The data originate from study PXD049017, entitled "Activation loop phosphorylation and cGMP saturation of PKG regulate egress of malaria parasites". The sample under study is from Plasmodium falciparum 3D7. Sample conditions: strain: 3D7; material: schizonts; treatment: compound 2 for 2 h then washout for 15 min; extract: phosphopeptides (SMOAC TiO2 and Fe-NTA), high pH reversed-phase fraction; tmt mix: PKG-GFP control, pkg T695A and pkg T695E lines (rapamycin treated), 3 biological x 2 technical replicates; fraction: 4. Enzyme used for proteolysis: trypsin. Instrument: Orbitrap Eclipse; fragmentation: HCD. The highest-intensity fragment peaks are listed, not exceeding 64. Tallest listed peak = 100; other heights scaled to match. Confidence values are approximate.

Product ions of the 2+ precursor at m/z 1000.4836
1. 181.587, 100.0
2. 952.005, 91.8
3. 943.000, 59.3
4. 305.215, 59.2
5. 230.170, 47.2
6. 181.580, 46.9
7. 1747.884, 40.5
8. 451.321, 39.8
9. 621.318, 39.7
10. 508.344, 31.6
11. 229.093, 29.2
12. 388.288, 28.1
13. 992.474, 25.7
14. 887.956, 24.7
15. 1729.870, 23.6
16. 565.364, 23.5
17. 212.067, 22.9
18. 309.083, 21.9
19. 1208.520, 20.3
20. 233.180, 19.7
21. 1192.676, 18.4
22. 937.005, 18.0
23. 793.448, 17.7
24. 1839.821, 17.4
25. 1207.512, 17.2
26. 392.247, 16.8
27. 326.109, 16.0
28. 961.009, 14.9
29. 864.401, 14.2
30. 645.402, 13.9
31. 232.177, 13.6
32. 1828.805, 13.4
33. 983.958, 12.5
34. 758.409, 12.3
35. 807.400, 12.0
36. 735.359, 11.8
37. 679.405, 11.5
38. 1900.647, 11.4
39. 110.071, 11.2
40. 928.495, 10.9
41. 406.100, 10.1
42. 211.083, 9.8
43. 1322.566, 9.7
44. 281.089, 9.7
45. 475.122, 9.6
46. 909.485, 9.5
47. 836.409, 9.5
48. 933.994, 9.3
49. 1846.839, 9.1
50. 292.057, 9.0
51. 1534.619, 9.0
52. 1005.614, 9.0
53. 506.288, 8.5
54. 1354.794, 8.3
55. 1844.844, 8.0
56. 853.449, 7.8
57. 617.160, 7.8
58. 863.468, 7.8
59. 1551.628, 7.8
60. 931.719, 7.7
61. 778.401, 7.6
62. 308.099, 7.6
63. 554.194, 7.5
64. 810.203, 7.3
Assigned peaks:
mz,ion
451.321,y1 +K[TMTpro]
565.364,y2 +N
679.405,y3 +N
793.448,y4 +N
392.247,b1 +[TMTpro]-S
506.288,b2 +N
621.318,b3 +D
735.359,b4 +N
864.401,b5 +E
1207.512,b8 +NND
836.409,a5
305.215,cleaved tag
1208.520,b8 isotope
Candidate sequences:
1) [TMTpro]-SNDNENNDNNNK[TMTpro] (prob. 99%)
Modifications: a TMTpro tag on the N-terminus and a TMTpro tag on K12
Formula: C66[13C]14H128N22[15N]4O33
Intensity explained: 22%
From protein: Zinc finger protein, putative (PF3D7_1468400, A0A144A3J8)
Order not fixed by the main ion series: N6-D8